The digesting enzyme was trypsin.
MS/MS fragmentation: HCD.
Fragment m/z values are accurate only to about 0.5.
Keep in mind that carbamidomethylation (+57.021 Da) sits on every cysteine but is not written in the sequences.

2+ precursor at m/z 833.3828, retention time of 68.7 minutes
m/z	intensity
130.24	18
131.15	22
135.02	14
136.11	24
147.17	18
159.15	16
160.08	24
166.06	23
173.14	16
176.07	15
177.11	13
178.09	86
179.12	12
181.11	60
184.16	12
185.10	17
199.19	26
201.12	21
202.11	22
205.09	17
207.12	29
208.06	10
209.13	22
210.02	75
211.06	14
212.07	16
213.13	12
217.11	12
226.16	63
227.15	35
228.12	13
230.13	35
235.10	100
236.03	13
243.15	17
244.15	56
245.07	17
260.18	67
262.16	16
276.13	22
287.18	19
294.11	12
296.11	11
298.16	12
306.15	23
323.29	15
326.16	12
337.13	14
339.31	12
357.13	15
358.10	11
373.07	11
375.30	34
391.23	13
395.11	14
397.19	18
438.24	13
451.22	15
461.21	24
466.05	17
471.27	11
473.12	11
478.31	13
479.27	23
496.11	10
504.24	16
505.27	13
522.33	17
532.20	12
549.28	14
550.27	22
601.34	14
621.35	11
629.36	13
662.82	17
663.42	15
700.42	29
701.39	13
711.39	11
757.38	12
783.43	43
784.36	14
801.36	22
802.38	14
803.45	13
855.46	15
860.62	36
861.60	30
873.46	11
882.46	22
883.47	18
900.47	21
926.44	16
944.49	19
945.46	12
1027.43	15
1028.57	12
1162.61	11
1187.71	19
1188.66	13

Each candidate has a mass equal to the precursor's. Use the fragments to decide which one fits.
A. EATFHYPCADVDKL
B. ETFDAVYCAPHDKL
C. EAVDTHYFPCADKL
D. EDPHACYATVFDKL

Candidate D: EDPHACYATVFDKL. In terms of matched b and y ions, the counts are 3 for A, 3 for B, 3 for C and 15 for D.

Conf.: very strong
Labelled peaks:
- y2+, 260.18
- y3+, 375.30
- b4-H2O+, 461.21
- imm. Y, 136.11
- b4+, 479.27
- b5+, 550.27
- y10+, 1187.71
- b8+, 944.49
- y4+, 522.33
- b8-H2O+, 926.44
- a4+, 451.22
- b9-H2O+, 1027.43
- y10+ M+1, 1188.66
- b8+ M+1, 945.46
- a2+, 217.11
- b9-H2O+ M+1, 1028.57
- b5-H2O+, 532.20
- y5+, 621.35
- b7+, 873.46